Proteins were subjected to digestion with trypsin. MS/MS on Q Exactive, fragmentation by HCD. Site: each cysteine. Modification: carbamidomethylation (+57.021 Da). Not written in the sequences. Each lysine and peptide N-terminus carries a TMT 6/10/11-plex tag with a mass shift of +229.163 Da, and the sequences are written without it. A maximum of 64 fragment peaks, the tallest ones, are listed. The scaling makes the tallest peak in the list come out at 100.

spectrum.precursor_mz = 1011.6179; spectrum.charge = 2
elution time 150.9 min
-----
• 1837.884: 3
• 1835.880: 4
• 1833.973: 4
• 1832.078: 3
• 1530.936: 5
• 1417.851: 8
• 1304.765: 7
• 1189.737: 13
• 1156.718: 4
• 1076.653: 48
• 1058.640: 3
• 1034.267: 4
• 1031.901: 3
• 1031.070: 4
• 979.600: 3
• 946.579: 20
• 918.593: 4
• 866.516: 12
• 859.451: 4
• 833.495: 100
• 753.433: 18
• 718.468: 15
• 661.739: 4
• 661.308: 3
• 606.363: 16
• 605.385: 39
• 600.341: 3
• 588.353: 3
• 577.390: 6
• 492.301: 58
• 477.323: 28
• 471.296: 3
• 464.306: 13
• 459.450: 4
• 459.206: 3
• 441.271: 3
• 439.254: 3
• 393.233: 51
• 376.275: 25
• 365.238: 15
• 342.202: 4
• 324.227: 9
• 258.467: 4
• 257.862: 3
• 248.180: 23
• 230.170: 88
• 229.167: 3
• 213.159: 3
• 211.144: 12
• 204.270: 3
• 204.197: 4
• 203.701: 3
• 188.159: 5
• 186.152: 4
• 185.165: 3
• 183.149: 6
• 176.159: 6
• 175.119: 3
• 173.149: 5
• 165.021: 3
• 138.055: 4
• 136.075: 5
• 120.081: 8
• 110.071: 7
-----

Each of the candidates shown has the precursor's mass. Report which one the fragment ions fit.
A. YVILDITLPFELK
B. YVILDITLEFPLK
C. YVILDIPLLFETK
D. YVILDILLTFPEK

YVILDIPLLFETK, choice C. Compare the matched b and y ions: 12 for A, 12 for B, 18 for C and 12 for D.

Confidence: 99%
Interpreted peaks: 376.275 is y1, 477.323 is y2, 606.363 is y3, 753.433 is y4, 866.516 is y5, 979.600 is y6, 1076.653 is y7, 1189.737 is y8, 1304.765 is y9, 1417.851 is y10, 1530.936 is y11, 393.233 is b1, 492.301 is b2, 605.385 is b3, 718.468 is b4, 833.495 is b5, 946.579 is b6, 1156.718 is b8, 588.353 is y3-H2O, 1058.640 is y7-H2O, 365.238 is a1, 464.306 is a2, 577.390 is a3, 183.149 is internal IP-CO, 185.165 is internal VI-CO, 211.144 is internal IP, 213.159 is internal VI, 324.227 is internal IPL, 342.202 is internal ILD, 439.254 is internal LDIP, 441.271 is internal VILD, 471.296 is internal PLLF, 600.341 is internal PLLFE, 120.081 is imm F, 136.075 is imm Y, 230.170 is whole tag